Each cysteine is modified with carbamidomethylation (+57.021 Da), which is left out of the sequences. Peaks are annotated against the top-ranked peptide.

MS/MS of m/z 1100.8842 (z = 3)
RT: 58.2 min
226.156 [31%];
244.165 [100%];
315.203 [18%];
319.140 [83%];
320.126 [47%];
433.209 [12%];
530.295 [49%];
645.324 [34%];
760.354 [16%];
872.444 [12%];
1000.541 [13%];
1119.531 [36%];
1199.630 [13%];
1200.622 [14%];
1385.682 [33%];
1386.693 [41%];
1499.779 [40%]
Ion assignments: {"244.165": "y2", "315.203": "y3", "530.295": "y5", "645.324": "y6", "872.444": "y8", "1000.541": "y9", "1199.630": "y11", "1385.682": "y13", "320.126": "b3", "433.209": "b4", "1119.531": "b10", "226.156": "y2-H2O", "1386.693": "y13 13C"}
Proposed peptide: N[Deamidated]GFIQSLKDDPSQSANVLGEAQKLNDSQAPK, probability 0.90
Modifications: deamidation on N1
Formula: C140H226N40O52
Theoretical neutral mass: 3299.6270 Da
Source protein: Immunoglobulin G-binding protein A (spa, P38507)
Precursor neutral mass: 3299.631 Da

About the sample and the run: Organism: Homo sapiens. Sample details: strain: WiT49; material: cell lysate immunoprecipitate; genotype: CTCF overexpression; treatment: anti-CTCF immunoprecipitation; lysate pretreatment: Benzonase. Proteins were digested with trypsin. Fragmentation: HCD; instrument: Q Exactive HF.